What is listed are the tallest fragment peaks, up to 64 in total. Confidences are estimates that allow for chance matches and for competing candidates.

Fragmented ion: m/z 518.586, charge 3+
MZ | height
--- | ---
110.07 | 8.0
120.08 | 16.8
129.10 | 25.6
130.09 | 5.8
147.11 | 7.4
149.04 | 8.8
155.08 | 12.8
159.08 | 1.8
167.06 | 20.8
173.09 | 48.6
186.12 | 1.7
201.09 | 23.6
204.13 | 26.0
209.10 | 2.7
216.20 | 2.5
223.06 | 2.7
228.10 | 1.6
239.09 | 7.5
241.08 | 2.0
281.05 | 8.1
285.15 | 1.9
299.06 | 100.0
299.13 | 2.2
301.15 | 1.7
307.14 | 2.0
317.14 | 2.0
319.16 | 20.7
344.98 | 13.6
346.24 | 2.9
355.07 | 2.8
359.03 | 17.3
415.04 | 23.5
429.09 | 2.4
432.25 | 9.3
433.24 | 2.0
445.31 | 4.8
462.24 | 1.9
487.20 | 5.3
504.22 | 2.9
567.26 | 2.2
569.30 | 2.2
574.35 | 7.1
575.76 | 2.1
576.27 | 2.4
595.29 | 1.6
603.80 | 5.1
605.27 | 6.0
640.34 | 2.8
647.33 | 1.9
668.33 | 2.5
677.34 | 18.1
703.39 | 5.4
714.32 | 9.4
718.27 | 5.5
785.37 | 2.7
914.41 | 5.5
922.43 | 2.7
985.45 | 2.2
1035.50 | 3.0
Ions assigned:
Imm-H	110.07
Imm-F	120.08
y1-H2O	129.10
y1-NH3	130.09
y1	147.11
a2	173.09
y2-H2O	186.12
b2	201.09
y2	204.13
y5++	285.15
y3-H2O	301.15
y3	319.16
y4	432.25
internal-FTGR	462.24
y5	569.30
y11-NH3++	595.29
y11++	603.80
y6	640.34
y12-H2O++	668.33
y12++	677.34
b8	914.41
b9	985.45
Peptide: AEFTGRHDAHLN[Deamidated]GK (very strong)
Mods: deamidation on N12
Bonds covered: 8 of 13
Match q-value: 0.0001
Taxon: Homo sapiens
Neutral mass: 1552.736 Da
Residues whose order the peaks leave open: A1-E2, T4-D8

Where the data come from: The sample originates from Homo sapiens. Recorded for this sample: material: depleted plasma; treatment: adalimumab; clinical group: axial spondyloarthritis, non-responder. Protease used: trypsin. These spectra were measured on Q Exactive HF.